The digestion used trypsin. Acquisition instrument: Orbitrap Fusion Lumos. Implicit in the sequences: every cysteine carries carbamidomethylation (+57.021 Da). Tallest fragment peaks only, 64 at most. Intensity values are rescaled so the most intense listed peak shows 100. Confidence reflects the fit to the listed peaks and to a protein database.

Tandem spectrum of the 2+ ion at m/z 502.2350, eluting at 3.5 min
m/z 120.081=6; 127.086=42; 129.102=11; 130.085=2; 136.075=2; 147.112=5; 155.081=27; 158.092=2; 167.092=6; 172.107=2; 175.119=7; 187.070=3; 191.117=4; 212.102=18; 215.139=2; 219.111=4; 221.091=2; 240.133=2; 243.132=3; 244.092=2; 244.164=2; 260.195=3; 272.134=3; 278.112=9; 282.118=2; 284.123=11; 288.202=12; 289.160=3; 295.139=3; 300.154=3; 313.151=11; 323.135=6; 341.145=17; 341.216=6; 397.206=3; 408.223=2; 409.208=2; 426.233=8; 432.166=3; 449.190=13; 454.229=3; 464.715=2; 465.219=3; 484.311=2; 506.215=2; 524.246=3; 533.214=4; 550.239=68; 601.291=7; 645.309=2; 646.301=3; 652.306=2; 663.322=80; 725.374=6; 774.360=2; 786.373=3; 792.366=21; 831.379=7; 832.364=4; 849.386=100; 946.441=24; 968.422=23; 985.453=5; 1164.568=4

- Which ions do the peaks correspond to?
  175.119 y1 | 289.160 y2 | 449.190 y3 | 550.239 y4 | 663.322 y5 | 792.366 y6 | 849.386 y7 | 946.441 y8 | 155.081 b2 | 212.102 b3 | 341.145 b4 | 454.229 b5 | 158.092 y1-17 | 272.134 y2-17 | 432.166 y3-17 | 533.214 y4-17 | 645.309 y5-18 | 646.301 y5-17 | 774.360 y6-18 | 831.379 y7-18 | 832.364 y7-17 | 464.715 y8-18^2 | 323.135 b4-18 | 127.086 a2 | 313.151 a4 | 426.233 a5 | 187.070 int(GE) | 215.139 int(IT) | 243.132 int(EI) | 284.123 int(PGE) | 300.154 int(GEI) | 397.206 int(PGEI) | 465.219 y8-18^2 M+1

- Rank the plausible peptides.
  - GPGEITCNR (confidence 99%)